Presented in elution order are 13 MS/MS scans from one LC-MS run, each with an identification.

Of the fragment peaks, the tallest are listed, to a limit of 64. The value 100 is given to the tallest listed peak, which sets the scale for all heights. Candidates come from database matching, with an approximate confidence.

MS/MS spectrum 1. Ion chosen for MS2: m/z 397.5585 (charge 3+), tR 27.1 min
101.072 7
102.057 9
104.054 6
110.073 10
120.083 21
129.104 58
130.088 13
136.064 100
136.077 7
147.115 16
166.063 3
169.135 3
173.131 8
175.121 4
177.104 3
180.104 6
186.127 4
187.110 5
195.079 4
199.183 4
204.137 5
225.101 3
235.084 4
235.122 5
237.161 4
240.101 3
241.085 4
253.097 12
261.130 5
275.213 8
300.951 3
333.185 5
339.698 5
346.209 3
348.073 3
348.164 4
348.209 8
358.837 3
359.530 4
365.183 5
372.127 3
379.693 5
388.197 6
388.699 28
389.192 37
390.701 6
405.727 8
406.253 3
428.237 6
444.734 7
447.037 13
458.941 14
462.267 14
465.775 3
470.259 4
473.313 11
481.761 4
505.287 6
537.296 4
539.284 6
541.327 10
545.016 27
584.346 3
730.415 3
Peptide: IM[Oxidation]SLQEPTKK (prob. 0.90)
Monoisotopic mass: 1189.6377 Da
What each peak is: 147.115 [y1], 275.213 [y2], 473.313 [y4], 237.161 [y4^2], 730.415 [y6], 465.775 [y8^2], 539.284 [y9^2], 261.130 [b2], 348.164 [b3], 129.104 [y1-18], 130.088 [y1-17], 584.346 [y5-18], 101.072 [Q immonium], 102.057 [E immonium], 104.054 [M immonium]

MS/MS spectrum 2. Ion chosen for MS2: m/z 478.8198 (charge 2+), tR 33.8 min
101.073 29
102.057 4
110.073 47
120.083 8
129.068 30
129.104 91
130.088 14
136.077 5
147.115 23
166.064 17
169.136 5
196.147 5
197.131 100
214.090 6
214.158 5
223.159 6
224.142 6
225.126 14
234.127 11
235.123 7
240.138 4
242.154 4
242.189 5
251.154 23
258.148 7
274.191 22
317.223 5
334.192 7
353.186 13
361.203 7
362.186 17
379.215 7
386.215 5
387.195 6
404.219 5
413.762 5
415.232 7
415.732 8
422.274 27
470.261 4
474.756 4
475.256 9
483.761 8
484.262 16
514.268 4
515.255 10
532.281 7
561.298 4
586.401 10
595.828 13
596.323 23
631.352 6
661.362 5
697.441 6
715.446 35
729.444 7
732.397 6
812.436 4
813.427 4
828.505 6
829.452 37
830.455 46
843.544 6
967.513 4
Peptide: IKEGLVAVK (prob. 0.90)
Monoisotopic mass: 955.6066 Da
What each peak is: 147.115 [y1], 317.223 [y3], 586.401 [y6], 715.446 [y7], 843.544 [y8], 422.274 [y8^2], 242.189 [b2], 129.104 [y1-18], 130.088 [y1-17], 697.441 [y7-18], 413.762 [y8-17^2], 102.057 [E immonium]

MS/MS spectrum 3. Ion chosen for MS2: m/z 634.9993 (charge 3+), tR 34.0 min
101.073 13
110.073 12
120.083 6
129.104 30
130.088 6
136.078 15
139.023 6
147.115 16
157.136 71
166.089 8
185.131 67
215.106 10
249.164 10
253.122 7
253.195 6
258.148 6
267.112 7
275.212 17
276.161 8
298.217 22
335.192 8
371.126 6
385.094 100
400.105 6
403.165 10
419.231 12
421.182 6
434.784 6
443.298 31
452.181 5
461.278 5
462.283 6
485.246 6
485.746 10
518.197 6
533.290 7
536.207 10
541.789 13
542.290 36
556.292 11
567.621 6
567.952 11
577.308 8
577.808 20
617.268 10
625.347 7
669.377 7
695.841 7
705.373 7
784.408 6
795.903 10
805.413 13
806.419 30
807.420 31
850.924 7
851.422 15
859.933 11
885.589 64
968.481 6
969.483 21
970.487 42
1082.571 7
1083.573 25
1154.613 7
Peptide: AIQSLKEEGYDIHSQGK (prob. 0.99)
Monoisotopic mass: 1901.9483 Da
What each peak is: 147.115 [y1], 419.231 [y4], 556.292 [y5], 669.377 [y6], 335.192 [y6^2], 784.408 [y7], 695.841 [y12^2], 795.903 [y14^2], 859.933 [y15^2], 185.131 [b2], 129.104 [y1-18], 130.088 [y1-17], 850.924 [y15-18^2], 851.422 [y15-17^2], 157.136 [a2], 101.073 [Q immonium], 110.073 [H immonium], 136.078 [Y immonium]

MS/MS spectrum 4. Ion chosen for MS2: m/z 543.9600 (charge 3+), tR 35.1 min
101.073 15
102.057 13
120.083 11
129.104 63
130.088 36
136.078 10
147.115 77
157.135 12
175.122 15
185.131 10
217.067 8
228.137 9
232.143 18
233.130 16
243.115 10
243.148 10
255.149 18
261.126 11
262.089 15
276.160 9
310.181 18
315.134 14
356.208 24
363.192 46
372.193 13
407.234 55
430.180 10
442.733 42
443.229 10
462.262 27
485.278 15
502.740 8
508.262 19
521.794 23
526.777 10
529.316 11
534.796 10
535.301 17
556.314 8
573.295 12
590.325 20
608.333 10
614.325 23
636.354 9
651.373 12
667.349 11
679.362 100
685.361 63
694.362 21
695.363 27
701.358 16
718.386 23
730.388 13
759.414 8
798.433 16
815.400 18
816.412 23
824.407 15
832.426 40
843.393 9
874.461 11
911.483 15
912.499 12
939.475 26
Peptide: NKEIEALNQQVSEK (prob. 0.99)
Monoisotopic mass: 1628.8370 Da
What each peak is: 147.115 [y1], 276.160 [y2], 363.192 [y3], 462.262 [y4], 590.325 [y5], 718.386 [y6], 832.426 [y7], 573.295 [y10^2], 694.362 [y12^2], 243.148 [b2], 372.193 [b3], 485.278 [b4], 614.325 [b5], 685.361 [b6], 912.499 [b8], 129.104 [y1-18], 130.088 [y1-17], 701.358 [y6-17], 815.400 [y7-17], 667.349 [b6-18], 443.229 [int QQVS], 101.073 [Q immonium], 102.057 [E immonium]

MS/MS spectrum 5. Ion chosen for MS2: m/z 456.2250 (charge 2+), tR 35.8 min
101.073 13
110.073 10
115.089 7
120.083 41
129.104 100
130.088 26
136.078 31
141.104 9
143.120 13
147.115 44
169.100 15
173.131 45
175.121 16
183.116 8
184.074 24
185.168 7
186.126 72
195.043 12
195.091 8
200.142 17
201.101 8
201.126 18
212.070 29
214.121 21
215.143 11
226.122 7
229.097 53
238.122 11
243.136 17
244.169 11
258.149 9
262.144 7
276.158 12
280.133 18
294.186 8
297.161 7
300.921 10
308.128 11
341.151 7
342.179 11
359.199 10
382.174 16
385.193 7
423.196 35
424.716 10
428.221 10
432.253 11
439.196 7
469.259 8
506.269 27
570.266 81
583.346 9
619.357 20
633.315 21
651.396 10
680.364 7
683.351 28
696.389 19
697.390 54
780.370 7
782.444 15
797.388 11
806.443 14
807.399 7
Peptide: NNIFM[Oxidation]EK (prob. 0.99)
Monoisotopic mass: 910.4219 Da
What each peak is: 147.115 [y1], 276.158 [y2], 423.196 [y3], 570.266 [y4], 683.351 [y5], 797.388 [y6], 229.097 [b2], 342.179 [b3], 129.104 [y1-18], 130.088 [y1-17], 258.149 [y2-18], 359.199 [y3-64], 506.269 [y4-64], 619.357 [y5-64], 780.370 [y6-17], 212.070 [b2-17], 201.101 [a2], 120.083 [F immonium]

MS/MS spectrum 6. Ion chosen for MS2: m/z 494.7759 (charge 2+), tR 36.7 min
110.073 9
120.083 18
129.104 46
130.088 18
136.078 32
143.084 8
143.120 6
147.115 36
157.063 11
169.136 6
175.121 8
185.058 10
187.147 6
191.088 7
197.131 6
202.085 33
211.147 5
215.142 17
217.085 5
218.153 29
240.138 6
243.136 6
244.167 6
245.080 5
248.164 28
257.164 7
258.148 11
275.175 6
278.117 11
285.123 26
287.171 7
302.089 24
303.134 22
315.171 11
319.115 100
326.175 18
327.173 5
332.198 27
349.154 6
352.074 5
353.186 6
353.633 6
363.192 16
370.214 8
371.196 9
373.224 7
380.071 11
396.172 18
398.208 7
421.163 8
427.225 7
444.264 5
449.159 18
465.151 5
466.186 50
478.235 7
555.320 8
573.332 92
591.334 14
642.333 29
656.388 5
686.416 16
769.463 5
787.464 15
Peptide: SNTLPIDTK (prob. 0.99)
Monoisotopic mass: 987.5237 Da
What each peak is: 147.115 [y1], 248.164 [y2], 363.192 [y3], 573.332 [y5], 287.171 [y5^2], 686.416 [y6], 787.464 [y7], 202.085 [b2], 303.134 [b3], 129.104 [y1-18], 130.088 [y1-17], 555.320 [y5-18], 769.463 [y7-18], 185.058 [b2-17], 285.123 [b3-18], 398.208 [b4-18], 326.175 [int PID], 427.225 [int PIDT]

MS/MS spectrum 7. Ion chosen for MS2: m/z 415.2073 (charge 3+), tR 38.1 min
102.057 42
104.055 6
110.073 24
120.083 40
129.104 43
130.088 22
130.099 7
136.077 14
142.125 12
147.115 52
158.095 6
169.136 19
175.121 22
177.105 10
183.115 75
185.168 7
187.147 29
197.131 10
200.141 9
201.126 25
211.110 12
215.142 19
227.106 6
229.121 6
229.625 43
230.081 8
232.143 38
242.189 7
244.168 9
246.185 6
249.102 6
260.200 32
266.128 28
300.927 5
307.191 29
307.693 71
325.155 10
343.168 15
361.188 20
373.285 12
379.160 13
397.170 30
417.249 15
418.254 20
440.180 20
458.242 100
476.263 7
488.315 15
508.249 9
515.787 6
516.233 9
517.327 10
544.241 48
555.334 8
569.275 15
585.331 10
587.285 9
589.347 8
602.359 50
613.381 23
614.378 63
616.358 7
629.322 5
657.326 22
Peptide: HQMFLEPEGR (prob. 0.99)
Monoisotopic mass: 1242.5815 Da
What each peak is: 175.121 [y1], 232.143 [y2], 361.188 [y3], 458.242 [y4], 229.625 [y4^2], 587.285 [y5], 266.128 [b2], 397.170 [b3], 544.241 [b4], 657.326 [b5], 158.095 [y1-17], 569.275 [y5-18], 249.102 [b2-17], 379.160 [b3-18], 102.057 [E immonium], 104.055 [M immonium], 110.073 [H immonium], 120.083 [F immonium]
Looks chimeric with: EVNDILK (2+, m/z 415.74): 147.115 [y1], 229.121 [b2], 260.200 [y2], 343.168 [b3], 373.285 [y3], 488.315 [y4], 602.359 [y5]

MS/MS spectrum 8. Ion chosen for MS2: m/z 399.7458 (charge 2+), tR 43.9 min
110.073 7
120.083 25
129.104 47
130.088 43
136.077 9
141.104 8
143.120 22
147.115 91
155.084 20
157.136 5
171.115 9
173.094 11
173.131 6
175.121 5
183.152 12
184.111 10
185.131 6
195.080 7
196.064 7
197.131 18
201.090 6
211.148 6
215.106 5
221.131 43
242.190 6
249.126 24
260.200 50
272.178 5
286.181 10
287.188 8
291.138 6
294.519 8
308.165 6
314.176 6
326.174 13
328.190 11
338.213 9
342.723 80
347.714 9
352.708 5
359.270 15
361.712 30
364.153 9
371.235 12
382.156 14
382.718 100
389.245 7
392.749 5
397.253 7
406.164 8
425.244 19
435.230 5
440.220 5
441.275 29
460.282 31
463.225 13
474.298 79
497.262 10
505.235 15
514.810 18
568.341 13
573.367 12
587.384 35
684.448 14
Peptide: NPLDVIK (prob. 0.99)
Monoisotopic mass: 797.4647 Da
What each peak is: 147.115 [y1], 260.200 [y2], 359.270 [y3], 474.298 [y4], 587.384 [y5], 342.723 [y6^2], 440.220 [b4], 129.104 [y1-18], 130.088 [y1-17], 242.190 [y2-18], 195.080 [b2-17], 308.165 [b3-17], 184.111 [a2], 326.174 [int PLD], 328.190 [int LDV], 425.244 [int PLDV], 441.275 [int LDVI]

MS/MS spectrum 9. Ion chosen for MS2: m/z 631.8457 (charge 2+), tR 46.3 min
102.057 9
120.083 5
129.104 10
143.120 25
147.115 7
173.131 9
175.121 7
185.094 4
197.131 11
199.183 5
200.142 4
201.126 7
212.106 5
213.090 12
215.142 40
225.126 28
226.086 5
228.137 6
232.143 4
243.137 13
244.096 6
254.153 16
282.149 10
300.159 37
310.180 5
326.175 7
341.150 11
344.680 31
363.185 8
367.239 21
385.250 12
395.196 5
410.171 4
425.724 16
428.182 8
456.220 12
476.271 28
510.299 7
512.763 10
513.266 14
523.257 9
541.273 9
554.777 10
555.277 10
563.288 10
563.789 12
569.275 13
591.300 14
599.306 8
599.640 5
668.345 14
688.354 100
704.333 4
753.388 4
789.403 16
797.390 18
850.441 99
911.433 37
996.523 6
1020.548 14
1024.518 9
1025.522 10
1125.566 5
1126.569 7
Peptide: ELGIPNESIYK (prob. 0.99)
Monoisotopic mass: 1261.6554 Da
What each peak is: 147.115 [y1], 310.180 [y2], 850.441 [y7], 425.724 [y7^2], 1020.548 [y9], 243.137 [b2], 300.159 [b3], 510.299 [b5], 753.388 [b7], 129.104 [y1-18], 225.126 [b2-18], 282.149 [b3-18], 102.057 [a1], 215.142 [a2], 341.150 [int PNE], 428.182 [int PNES], 704.333 [int PNESIY]

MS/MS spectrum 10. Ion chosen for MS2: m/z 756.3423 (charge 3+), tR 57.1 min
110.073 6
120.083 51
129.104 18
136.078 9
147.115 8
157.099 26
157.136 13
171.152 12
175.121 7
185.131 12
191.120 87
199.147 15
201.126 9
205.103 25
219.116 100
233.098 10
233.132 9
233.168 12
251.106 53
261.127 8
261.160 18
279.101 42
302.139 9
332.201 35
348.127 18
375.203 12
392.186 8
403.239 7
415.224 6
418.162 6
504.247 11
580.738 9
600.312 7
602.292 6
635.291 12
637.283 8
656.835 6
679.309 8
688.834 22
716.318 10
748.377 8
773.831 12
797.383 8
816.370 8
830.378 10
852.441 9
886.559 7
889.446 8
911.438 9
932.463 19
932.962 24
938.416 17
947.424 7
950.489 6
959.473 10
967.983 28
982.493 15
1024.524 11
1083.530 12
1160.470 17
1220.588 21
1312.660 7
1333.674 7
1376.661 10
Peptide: DYLSELDSAIGDGDHGMNMAR (prob. 0.99)
Monoisotopic mass: 2265.9630 Da
What each peak is: 175.121 [y1], 679.309 [y6], 816.370 [y7], 1160.470 [y11], 580.738 [y11^2], 637.283 [y12^2], 716.318 [y14^2], 773.831 [y15^2], 830.378 [y16^2], 938.416 [y18^2], 279.101 [b2], 392.186 [b3], 251.106 [a2], 110.073 [H immonium], 136.078 [Y immonium]

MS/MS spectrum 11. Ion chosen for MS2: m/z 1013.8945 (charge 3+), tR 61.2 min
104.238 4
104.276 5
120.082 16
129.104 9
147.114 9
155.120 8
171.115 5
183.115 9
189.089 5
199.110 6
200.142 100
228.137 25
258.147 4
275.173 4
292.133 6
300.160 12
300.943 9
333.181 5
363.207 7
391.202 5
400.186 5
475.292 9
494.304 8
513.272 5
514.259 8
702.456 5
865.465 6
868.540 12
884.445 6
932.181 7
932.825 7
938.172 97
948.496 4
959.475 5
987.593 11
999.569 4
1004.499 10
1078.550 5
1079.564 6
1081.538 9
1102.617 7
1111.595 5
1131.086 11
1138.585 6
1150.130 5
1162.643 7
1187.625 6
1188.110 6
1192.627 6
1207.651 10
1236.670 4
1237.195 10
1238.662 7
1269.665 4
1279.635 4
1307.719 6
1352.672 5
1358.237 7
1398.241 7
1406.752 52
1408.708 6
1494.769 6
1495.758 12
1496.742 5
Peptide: NIPTSLDEQIKVEVEELDGLDKVSIQK (prob. 0.90)
Monoisotopic mass: 3038.6023 Da
What each peak is: 147.114 [y1], 275.173 [y2], 475.292 [y4], 702.456 [y6], 987.593 [y9], 494.304 [y9^2], 1102.617 [y10], 1150.130 [y20^2], 1207.651 [y21^2], 1307.719 [y23^2], 1358.237 [y24^2], 1406.752 [y25^2], 938.172 [y25^3], 228.137 [b2], 513.272 [b5], 129.104 [y1-18], 258.147 [y2-17], 1398.241 [y25-17^2], 200.142 [a2], 514.259 [int PTSLD]

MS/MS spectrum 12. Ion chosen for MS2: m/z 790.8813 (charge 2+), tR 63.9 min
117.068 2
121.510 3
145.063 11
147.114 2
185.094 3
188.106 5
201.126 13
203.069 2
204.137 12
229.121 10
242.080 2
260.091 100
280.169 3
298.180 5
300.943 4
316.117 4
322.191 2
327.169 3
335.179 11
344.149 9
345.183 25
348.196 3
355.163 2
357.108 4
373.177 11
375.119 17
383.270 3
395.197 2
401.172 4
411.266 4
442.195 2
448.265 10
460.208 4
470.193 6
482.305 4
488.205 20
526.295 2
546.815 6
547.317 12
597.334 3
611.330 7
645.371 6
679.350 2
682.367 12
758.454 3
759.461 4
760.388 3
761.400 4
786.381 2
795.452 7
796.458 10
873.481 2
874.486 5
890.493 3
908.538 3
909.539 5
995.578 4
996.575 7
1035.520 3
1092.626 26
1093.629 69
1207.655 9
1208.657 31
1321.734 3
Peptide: AEDMVENIIEDFR (prob. 0.90)
Monoisotopic mass: 1579.7188 Da
What each peak is: 322.191 [y2], 679.350 [y5], 1035.520 [y8], 316.117 [b3]

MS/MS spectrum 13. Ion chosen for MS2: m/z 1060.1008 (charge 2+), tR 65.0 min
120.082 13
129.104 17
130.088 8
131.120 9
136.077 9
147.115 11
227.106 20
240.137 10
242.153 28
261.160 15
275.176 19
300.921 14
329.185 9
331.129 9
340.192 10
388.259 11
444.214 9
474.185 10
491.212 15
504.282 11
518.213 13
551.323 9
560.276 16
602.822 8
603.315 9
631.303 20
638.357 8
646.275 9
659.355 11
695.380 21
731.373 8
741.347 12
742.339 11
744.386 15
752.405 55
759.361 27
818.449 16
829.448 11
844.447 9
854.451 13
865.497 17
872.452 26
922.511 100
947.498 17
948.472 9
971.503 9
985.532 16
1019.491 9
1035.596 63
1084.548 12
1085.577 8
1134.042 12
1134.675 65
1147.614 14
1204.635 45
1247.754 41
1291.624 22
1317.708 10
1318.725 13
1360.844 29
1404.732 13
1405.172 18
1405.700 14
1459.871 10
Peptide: IQSDSEVLIVIGIGGSYLGAK (prob. 0.99)
Monoisotopic mass: 2118.1572 Da
What each peak is: 147.115 [y1], 275.176 [y3], 388.259 [y4], 551.323 [y5], 638.357 [y6], 695.380 [y7], 752.405 [y8], 865.497 [y9], 922.511 [y10], 1035.596 [y11], 1134.675 [y12], 1247.754 [y13], 1360.844 [y14], 242.153 [b2], 329.185 [b3], 444.214 [b4], 759.361 [b7], 872.452 [b8], 985.532 [b9], 129.104 [y1-18], 130.088 [y1-17], 741.347 [b7-18], 742.339 [b7-17], 844.447 [a8], 331.129 [int QSD], 136.077 [Y immonium]

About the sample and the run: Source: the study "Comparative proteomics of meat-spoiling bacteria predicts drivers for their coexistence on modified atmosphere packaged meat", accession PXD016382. Protease used: trypsin. The instrument in this experiment was Q Exactive HF-X; ions were fragmented by HCD.